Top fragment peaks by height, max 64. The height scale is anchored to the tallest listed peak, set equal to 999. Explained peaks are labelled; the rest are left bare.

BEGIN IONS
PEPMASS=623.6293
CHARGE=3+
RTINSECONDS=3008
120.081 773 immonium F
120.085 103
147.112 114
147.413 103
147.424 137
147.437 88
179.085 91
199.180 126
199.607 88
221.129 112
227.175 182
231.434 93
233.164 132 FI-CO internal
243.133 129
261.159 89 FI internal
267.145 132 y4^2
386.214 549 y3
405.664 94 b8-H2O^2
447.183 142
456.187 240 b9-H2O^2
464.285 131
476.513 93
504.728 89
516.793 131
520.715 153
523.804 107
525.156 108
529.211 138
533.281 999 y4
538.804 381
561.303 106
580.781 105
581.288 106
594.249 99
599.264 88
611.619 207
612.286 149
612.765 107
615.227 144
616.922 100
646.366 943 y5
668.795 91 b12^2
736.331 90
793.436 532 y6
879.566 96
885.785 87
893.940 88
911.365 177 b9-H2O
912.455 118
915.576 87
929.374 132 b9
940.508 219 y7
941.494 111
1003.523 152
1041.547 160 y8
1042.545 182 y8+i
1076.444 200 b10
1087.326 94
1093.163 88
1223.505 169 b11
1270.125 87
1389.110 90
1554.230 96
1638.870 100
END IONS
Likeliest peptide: MDHAGNTTTFFIFPNR
Confidence: probable, 90%
Close rivals: n/a
Modifications: none; Molecular formula: C84H121N23O24S; Explained intensity: 52%; Neutral mass: 1867.866 Da

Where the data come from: Experimental condition: run type: standard. Fragmentation was done with HCD. Material: synthetic peptides.